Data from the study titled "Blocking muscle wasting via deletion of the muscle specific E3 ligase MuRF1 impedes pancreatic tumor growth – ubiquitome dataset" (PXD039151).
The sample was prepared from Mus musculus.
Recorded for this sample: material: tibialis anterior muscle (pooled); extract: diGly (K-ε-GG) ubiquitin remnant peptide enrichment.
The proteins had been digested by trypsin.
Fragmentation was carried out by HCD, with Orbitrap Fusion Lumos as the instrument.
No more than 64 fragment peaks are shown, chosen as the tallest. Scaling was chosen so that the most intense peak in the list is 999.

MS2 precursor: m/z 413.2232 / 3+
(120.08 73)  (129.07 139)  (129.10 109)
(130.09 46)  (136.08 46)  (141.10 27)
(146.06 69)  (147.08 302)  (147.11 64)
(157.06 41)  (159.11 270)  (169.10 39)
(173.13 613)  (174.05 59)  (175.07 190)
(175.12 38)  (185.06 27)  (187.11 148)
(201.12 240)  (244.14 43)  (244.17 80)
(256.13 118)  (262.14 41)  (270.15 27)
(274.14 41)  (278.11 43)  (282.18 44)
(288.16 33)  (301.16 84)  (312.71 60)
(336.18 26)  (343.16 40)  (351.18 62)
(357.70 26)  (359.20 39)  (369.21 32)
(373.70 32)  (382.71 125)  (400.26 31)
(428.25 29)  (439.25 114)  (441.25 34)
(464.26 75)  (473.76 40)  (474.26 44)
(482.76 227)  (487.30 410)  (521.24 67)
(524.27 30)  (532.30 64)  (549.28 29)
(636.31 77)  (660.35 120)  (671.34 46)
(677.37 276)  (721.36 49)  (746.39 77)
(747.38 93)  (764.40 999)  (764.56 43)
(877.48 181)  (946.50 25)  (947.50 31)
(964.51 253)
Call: SSVSLSW(kyn)SRPK, good, 90%
Modified residues: oxidation to kynurenine on W7 | Theoretical neutral mass: 1236.6463 Da | Precursor mass error: +1.2 ppm | Bond coverage: 9 of 10 | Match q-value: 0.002 | Source protein: Titin (Ttn, A2ASS6) | Position in protein: 32133-32143 | Species: Mus musculus | Precursor neutral mass: 1236.648 Da | Stretches of unproven order: none
What each peak is: 147.11 [y1], 244.17 [y2], 400.26 [y3], 487.30 [y4], 677.37 [y5], 764.40 [y6], 382.71 [y6 2+], 877.48 [y7], 439.25 [y7 2+], 964.51 [y8], 482.76 [y8 2+], 532.30 [y9 2+], 175.07 [b2], 274.14 [b3], 474.26 [b5], 129.10 [y1-H2O], 130.09 [y1-NH3], 660.35 [y5-NH3], 746.39 [y6-H2O], 747.38 [y6-NH3], 373.70 [y6-H2O 2+], 946.50 [y8-H2O], 947.50 [y8-NH3], 473.76 [y8-H2O 2+], 157.06 [b2-H2O], 256.13 [b3-H2O], 343.16 [b4-H2O], 147.08 [a2], 159.11 [internal-SV-CO], 169.10 [internal-SV-H2O], 173.13 [internal-SL-CO], 187.11 [internal-SV], 201.12 [internal-SL], 244.14 [internal-SR], 270.15 [internal-SLS-H2O], 278.11 [internal-SW(kyn)], 288.16 [internal-SLS], 521.24 [internal-SW(kyn)SR]